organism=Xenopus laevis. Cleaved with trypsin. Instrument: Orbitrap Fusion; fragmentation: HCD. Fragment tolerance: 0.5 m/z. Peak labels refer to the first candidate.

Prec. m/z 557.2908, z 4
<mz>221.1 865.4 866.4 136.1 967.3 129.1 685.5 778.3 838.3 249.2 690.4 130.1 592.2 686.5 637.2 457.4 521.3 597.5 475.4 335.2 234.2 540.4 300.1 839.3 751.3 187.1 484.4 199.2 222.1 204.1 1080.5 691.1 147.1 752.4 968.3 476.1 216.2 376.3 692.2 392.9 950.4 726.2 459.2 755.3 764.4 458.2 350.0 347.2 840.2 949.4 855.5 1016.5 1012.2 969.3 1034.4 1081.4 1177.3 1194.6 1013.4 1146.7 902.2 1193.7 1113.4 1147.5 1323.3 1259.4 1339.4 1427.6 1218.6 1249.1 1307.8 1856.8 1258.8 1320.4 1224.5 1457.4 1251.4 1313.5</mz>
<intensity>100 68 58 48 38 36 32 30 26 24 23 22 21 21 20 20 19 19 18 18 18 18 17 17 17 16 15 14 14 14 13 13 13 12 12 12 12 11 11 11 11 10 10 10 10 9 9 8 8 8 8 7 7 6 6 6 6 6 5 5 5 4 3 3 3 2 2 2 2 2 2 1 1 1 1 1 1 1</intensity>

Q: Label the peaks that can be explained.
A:
147.1 → y1 +K
204.1 → y2 +G
475.4 → y4 +RD
751.3 → y6 +YI
376.3 → y6++
838.3 → y7 +S
967.3 → y8 +E
484.4 → y8++
1080.5 → y9 +I
1193.7 → y10 +L
597.5 → y10++
690.4 → y12++ +GE
1146.7 → b10
1259.4 → b11 +I
1012.2 → b17++
187.1 → y2-NH3
949.4 → y8-H2O
950.4 → y8-NH3
1016.5 → b9-NH3
129.1 → b2++ or y1-H2O
136.1 → immonium Y
839.3 → y7 isotope
968.3 → y8 isotope
1081.4 → y9 isotope
1147.5 → b10 isotope

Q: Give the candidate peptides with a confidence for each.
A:
#1 KKPDSQYGELIESYIRDGK	0.99